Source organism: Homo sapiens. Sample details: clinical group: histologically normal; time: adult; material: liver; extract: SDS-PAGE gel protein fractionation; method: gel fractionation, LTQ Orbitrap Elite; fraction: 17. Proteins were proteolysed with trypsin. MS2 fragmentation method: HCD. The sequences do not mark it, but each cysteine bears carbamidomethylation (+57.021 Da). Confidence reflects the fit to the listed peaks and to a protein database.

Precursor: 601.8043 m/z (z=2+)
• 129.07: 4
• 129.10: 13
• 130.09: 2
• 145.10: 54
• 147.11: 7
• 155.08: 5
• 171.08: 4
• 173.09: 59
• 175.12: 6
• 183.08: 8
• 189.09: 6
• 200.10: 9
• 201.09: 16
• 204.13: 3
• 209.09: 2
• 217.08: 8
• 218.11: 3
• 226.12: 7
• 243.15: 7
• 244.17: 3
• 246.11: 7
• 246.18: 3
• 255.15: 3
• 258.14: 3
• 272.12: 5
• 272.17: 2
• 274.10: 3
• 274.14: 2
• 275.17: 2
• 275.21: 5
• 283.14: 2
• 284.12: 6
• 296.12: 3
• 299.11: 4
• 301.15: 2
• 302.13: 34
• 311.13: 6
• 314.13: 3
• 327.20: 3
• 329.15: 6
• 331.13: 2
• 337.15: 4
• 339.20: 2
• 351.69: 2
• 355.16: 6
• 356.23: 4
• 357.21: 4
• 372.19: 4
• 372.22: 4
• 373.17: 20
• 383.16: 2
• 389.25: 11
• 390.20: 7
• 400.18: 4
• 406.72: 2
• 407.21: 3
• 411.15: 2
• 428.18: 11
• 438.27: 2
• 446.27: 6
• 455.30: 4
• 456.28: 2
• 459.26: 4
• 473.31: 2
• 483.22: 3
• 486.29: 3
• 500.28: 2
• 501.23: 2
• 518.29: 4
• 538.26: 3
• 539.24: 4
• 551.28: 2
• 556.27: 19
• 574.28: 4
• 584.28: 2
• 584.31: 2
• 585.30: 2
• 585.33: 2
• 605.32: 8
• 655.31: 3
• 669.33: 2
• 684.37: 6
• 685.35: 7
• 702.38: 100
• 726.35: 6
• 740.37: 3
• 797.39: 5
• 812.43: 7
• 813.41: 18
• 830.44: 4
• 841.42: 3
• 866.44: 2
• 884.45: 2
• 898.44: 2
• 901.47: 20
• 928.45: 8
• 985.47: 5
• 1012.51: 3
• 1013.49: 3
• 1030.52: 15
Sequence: TAEAQPSENKK
Confidence: confident
Also possible: none
Error: +0.1 ppm
Intensity explained: 77%
Source protein: Solute carrier organic anion transporter family member 1B1 (SLCO1B1, Q9Y6L6)
Residues: 10-20
Protein's organism: Homo sapiens
Residues whose order the peaks leave open: none
Peak assignments:
ion	m/z
y1-H2O	129.10
y1-NH3	130.09
a2	145.10
y1	147.11
b2-H2O	155.08
b2	173.09
int. AE-H2O	183.08
int. SE-CO	189.09
int. AQ	200.10
int. AE	201.09
int. SE	217.08
int. QP	226.12
int. NK	243.15
int. AEA	272.12
a3	274.14
y2	275.21
b3-H2O	284.12
int. PSE-H2O	296.12
b3	302.13
int. EAQ-H2O	311.13
int. PSE	314.13
int. EAQ	329.15
int. SEN	331.13
y6++	351.69
b4-H2O	355.16
int. ENK	372.19
y3-NH3	372.22
b4	373.17
y3	389.25
int. AEAQ	400.18
y7-H2O++	406.72
y7-NH3++	407.21
int. PSEN	428.18
b5-H2O	483.22
y4-H2O	500.28
b5	501.23
y4	518.29
y10++	551.28
int. PSENK	556.27
y5	605.32
y6-H2O	684.37
y6-NH3	685.35
y6	702.38
y7-H2O	812.43
y7-NH3	813.41
y7	830.44
y8-NH3	884.45
y8	901.47
y9-H2O	1012.51
y9-NH3	1013.49
y9	1030.52